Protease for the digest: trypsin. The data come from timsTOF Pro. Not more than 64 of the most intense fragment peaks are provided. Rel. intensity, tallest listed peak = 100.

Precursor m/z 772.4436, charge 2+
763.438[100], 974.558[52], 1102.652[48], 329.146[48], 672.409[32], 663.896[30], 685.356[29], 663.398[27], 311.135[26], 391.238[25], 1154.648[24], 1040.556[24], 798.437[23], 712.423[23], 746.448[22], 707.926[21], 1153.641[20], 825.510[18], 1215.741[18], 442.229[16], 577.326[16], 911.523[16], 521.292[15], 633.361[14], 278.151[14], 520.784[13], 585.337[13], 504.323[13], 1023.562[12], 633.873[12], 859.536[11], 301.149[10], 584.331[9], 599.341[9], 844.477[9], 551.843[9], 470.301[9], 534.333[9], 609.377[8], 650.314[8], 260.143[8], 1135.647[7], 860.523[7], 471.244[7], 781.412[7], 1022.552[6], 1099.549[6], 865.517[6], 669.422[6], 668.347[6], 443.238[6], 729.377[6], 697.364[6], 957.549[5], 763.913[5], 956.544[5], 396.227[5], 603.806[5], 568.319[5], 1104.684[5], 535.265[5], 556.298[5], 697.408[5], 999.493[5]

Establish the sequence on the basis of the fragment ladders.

A neutral mass of 1542.873 Da follows from the precursor at m/z 772.4436 with charge 2+.

Reading the y ions from the C-terminus, with water plus a proton (19.018) as the start:
y2 278.151: +259.133 = maybe K + M; order not shown
y3 391.238: +113.087 = L/I
y4 504.323: +113.085 = L/I
y5 633.361: +129.038 = E
y6 746.448: +113.087 = L/I
y7 859.536: +113.088 = L/I
y8 974.558: +115.022 = D
y9 1102.652: +128.094 = K
y10 1215.741: +113.089 = L/I
Final y -> MH+: 328.14 = an open gap

Stepping through the b ions from the N-terminus, beginning from a proton (1.007):
b? 329.146: +328.139 = an open gap
b? 442.229: +113.083 = L/I
b? 685.356: +243.127 = maybe D + K, or R + S; order not shown
b? 798.437: +113.081 = L/I
b? 911.523: +113.086 = L/I
b? 1040.556: +129.033 = E
b? 1153.641: +113.085 = L/I
From the last b ion up to MH+ less water: 372.23 = an open gap

That gives {328.139}LKDLLELL{259.133}; these steps do not settle the rest. Mass does not tell L from I, so L stands for either.

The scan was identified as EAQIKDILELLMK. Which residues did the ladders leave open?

328.139: EAQ, 328.138 by calculation
259.133: MK, 259.135 by calculation
Total: 1542.869 Da calculated, 1542.873 Da from the precursor.

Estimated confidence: 99%
Assigned peaks: 260.143 is y2-18, 278.151 is y2, 301.149 is a3, 311.135 is b3-18, 329.146 is b3, 391.238 is y3, 442.229 is b4, 470.301 is int. IKDI, 471.244 is int. DILE, 504.323 is y4, 520.784 is b9^2, 568.319 is b10-18^2, 577.326 is b10^2, 633.361 is y5, 633.873 is b11^2, 663.398 is y11-18^2, 663.896 is y11-17^2, 672.409 is y11^2, 685.356 is b6, 707.926 is y12^2, 746.448 is y6, 763.438 is p-18^2, 781.412 is b7-17, 798.437 is b7, 859.536 is y7, 911.523 is b8, 956.544 is y8-18, 957.549 is y8-17, 974.558 is y8, 1022.552 is b9-18, 1040.556 is b9, 1102.652 is y9, 1135.647 is b10-18, 1153.641 is b10, 1154.648 is b10 M+1, 1215.741 is y10